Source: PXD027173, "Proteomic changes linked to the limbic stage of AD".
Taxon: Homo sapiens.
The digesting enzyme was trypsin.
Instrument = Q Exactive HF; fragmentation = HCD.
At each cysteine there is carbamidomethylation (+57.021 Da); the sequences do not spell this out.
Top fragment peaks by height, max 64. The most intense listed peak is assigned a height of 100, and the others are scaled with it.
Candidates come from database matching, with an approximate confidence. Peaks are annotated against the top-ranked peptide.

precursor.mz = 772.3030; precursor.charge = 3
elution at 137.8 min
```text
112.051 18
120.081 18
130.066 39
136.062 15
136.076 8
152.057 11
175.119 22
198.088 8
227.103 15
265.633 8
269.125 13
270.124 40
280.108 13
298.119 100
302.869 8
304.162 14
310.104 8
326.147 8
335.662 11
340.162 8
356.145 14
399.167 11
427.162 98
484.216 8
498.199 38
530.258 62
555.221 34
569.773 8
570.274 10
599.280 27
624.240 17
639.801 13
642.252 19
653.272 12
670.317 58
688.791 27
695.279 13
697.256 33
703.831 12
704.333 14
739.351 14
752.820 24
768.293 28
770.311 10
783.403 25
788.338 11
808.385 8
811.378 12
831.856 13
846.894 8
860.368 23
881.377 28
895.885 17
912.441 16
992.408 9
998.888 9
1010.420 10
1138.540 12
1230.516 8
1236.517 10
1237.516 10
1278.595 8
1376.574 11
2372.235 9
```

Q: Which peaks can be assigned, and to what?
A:
298.119	b2
427.162	b3
530.258	y4
670.317	y6-H3PO4
270.124	a2
498.199	b4
555.221	b5
697.256	y5
881.377	y7
768.293	y6
688.791	y12-H3PO4++
599.280	y5-H3PO4
783.403	y7-H3PO4
752.820	y14-H3PO4++
860.368	y17-H3PO4++
175.119	y1
642.252	b6
895.885	y18-H3PO4++
624.240	b6-H2O
912.441	y8-H3PO4
227.103	int PE
304.162	y2
356.145	int PEE
695.279	b7-H2O
280.108	b2-H2O
831.856	y16-H3PO4++
1138.540	y10-H3PO4
653.272	y11-H3PO4++
335.662	y6-H3PO4++
788.338	y15-H3PO4++
1376.574	y12-H3PO4
399.167	a3
770.311	b8
1237.516	y10 isotope
1236.517	y10
570.274	y10-H3PO4++ isotope
1010.420	y8
992.408	y8-H2O
569.773	y10-H3PO4++
265.633	y4++

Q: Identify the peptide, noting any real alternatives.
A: {"[Gln->pyro-Glu]-QWEAGSAGAAS[Phospho]PEELAS[Phospho]PEER": "99%"}

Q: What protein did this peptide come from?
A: Kelch repeat and BTB domain-containing protein 11 (KBTBD11, O94819), residues 77 to 97.

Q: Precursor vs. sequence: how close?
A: The mass error is +1.9 ppm, as the calculated m/z is 772.3015.